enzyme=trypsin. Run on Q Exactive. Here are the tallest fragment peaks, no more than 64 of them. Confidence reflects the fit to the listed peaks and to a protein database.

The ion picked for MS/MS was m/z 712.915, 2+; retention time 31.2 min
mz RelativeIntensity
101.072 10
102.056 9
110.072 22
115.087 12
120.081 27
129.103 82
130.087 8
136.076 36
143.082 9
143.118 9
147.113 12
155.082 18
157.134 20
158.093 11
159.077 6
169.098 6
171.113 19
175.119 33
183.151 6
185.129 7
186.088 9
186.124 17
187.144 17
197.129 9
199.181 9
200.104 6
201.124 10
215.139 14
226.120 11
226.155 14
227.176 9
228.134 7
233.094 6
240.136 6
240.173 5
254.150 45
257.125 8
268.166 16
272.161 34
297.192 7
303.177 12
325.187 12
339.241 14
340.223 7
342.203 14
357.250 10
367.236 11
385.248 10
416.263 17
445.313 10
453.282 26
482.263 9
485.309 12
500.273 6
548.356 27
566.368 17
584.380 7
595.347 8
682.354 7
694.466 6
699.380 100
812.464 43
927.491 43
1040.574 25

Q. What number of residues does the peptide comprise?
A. 14 residues in total.

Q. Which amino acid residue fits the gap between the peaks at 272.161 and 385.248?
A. Gap: 113.087 | Match: leucine or isoleucine (L/I) | Residue mass: 113.084

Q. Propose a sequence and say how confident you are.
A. IGTLLDIPGEGLAR (confidence 0.90)

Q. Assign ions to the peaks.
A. y1 +R 175.119, y4 +GLA 416.263, y7 +PGE 699.380, y8 +I 812.464, y9 +D 927.491, y10 +L 1040.574, b2 +IG 171.113, b3 +T 272.161, b4 +L 385.248, y1-NH3 158.093, y7-NH3 682.354, b3-H2O 254.150, b4-H2O 367.236, b6-H2O 595.347, a2 143.118, a4 357.250, internal IPG 268.166, internal LLD 342.203, immonium E 102.056